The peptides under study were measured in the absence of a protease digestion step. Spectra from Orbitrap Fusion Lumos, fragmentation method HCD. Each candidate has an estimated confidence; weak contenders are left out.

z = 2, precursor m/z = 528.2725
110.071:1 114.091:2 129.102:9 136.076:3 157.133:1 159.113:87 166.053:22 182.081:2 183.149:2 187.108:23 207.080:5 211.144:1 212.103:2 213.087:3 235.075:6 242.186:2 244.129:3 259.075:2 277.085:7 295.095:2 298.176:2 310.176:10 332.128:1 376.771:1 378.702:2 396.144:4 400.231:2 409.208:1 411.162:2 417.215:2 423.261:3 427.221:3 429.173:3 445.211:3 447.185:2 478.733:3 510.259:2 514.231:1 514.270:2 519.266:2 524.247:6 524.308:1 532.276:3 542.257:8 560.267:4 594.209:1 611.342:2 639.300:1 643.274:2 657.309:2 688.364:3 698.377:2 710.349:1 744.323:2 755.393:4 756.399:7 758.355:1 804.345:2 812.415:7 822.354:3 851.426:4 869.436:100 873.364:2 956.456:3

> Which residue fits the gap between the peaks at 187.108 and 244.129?
It works out to 57.021, which fits glycine (G) (residue mass 57.021).

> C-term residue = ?
Tyrosine, Y.

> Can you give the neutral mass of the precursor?
Neutral mass = 2 × (m/z − 1.00728) = 1054.530 Da.

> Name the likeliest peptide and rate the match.
SVGGGSSTIKY, secure, 99%

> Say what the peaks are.
136.076 immonium Y; 159.113 a(2); 182.081 y(1); 187.108 b(2); 242.186 int. IK; 244.129 b(3); 310.176 y(2); 423.261 y(3); 514.231 b(7)-H2O; 519.266 parent-H2O++; 524.308 y(4); 611.342 y(5); 698.377 y(6); 755.393 y(7); 812.415 y(8); 851.426 y(9)-H2O; 869.436 y(9)

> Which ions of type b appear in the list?
b2 and b3.